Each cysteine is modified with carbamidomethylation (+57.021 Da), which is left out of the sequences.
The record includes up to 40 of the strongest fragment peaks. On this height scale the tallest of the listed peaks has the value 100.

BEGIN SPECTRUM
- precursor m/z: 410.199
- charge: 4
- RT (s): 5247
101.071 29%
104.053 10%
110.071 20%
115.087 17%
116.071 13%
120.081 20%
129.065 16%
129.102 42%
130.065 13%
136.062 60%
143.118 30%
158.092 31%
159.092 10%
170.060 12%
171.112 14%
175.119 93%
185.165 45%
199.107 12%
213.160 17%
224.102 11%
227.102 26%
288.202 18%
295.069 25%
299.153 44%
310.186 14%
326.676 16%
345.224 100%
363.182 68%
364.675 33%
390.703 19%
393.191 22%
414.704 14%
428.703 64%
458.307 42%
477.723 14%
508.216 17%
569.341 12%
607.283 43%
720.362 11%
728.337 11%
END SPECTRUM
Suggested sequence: GAPHRHS[Phospho]MPELGLR
Estimated probability: 0.99
Molecular formula: C66H109N24O21PS
Theoretical neutral mass: 1636.7657 Da
Share of listed intensity explained: 52%
Bonds covered: 6 of 13
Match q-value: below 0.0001
Protein: Prickle planar cell polarity protein 3 (PRICKLE3, O43900)
Position in protein: 431-444
Organism: Homo sapiens
Matched peaks: 175.12 y1 | 288.20 y2 | 345.22 y3 | 458.31 y4 | 129.07 b2 | 363.18 b4 | 158.09 y1-NH3 | 569.34 y5-H2O | 428.70 b8-H3PO4++ | 101.07 a2 | 143.12 internal-LG-CO | 171.11 internal-LG | 199.11 internal-PE-CO | 227.10 internal-PE | 104.05 imm(M) | 110.07 imm(H)

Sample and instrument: The sample derives from Homo sapiens. Experimental condition: health: multiple myeloma; strain: AMO-1; extract: phosphopeptide enrichment (Fe3+-IMAC). For digestion, trypsin was used. The spectra come from Q Exactive Plus, and fragmentation was by HCD.